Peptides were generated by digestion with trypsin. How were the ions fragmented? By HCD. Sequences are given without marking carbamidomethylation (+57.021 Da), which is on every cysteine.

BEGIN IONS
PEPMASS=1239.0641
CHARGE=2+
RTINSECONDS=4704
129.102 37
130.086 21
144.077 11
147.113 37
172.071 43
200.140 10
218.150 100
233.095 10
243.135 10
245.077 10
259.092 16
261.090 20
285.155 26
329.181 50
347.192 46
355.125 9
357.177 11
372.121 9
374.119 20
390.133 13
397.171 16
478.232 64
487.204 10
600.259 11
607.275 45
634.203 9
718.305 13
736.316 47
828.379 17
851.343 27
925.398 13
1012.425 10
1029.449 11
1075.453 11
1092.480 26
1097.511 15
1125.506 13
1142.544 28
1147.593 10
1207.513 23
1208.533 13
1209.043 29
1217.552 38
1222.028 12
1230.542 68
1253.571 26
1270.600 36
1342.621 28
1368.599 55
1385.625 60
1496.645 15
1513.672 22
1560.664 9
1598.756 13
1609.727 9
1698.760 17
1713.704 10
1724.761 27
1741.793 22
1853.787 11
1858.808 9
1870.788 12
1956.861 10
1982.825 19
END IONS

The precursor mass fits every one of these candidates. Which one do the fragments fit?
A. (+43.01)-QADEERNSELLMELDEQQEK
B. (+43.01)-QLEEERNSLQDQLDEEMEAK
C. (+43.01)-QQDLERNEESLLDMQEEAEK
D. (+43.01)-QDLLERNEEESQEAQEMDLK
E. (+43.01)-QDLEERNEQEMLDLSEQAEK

B ((+43.01)-QLEEERNSLQDQLDEEMEAK). Matched b and y ions stand at 2 for A, 18 for B, 5 for C, 2 for D and 3 for E.

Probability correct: 99%
Ion assignments: 129.102 y1-H2O, 130.086 y1-NH3, 144.077 a1, 147.113 y1, 172.071 b1, 200.140 y2-H2O, 218.150 y2, 233.095 internal-EM-CO, 243.135 internal-LE, 245.077 internal-DE, 259.092 internal-EE, 261.090 internal-EM, 285.155 b2, 329.181 y3-H2O, 347.192 y3, 357.177 internal-LQD, 372.121 internal-EEM-H2O, 374.119 internal-DEE, 390.133 internal-EEM, 397.171 b3-NH3, 478.232 y4, 487.204 internal-LDEE, 607.275 y5, 718.305 y6-H2O, 736.316 y6, 828.379 b6, 851.343 y7, 925.398 b7-NH3, 1012.425 b8-NH3, 1029.449 b8, 1075.453 y9-NH3, 1092.480 y9, 1125.506 b9-NH3, 1142.544 b9, 1207.513 y10, 1230.542 precursor-NH3^2, 1253.571 b10-NH3, 1270.600 b10, 1368.599 b11-NH3, 1385.625 b11, 1496.645 b12-NH3, 1513.672 b12, 1724.761 b14-NH3, 1741.793 b14